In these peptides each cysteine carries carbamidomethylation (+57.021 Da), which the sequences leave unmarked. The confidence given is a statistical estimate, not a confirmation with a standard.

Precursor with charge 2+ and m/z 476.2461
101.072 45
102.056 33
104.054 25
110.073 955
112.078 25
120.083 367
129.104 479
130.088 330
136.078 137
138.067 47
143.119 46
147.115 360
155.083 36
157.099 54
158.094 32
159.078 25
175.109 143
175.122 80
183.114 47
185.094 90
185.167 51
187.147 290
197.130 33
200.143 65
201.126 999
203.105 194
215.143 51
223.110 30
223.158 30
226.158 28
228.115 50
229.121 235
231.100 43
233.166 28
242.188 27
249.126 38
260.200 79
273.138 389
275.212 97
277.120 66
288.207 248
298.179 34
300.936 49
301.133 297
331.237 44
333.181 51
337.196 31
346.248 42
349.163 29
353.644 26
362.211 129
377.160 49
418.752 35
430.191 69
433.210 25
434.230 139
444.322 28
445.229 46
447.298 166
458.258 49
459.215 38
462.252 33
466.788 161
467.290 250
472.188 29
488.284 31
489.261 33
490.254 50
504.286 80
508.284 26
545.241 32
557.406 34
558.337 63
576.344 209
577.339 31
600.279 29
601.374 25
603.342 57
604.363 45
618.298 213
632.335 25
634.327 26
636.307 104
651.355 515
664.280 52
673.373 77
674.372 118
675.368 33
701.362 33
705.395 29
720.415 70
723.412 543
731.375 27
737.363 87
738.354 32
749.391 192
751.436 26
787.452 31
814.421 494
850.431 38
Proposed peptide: HYFSELR - 99%
Modified residues: none | Chemical formula: C44H62N12O12 | Error: +17.5 ppm | Share of listed intensity explained: 32% | Cleavages seen: 5 of 6 | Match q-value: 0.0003 | Protein's organism: Carnobacterium maltaromaticum | Observed mass: 950.478 Da | Order not fixed by the main ion series: S4-E5
Assignments: 110.073 imm. H, 651.355 y5, 814.421 y6, 273.138 a2, 120.083 imm. F, 301.133 b2, 288.207 y2, 136.078 imm. Y, 175.122 y1, 504.286 y4, 430.191 b3-H2O, 664.280 b5, 102.056 imm. E, 158.094 y1-NH3, 634.327 y5-NH3
Probably co-isolated: DLFETAKK (2+, m/z 476.27): 147.115 y1, 229.121 b2, 275.212 y2, 346.248 y3, 447.298 y4, 576.344 y5, 723.412 y6

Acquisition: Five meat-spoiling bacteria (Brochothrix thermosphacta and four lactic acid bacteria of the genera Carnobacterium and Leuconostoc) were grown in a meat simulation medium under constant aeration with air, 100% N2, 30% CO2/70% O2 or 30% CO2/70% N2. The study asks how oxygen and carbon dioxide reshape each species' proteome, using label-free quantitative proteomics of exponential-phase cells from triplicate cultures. The proteins had been digested by trypsin. Acquisition details: instrument Q Exactive HF-X, fragmentation HCD.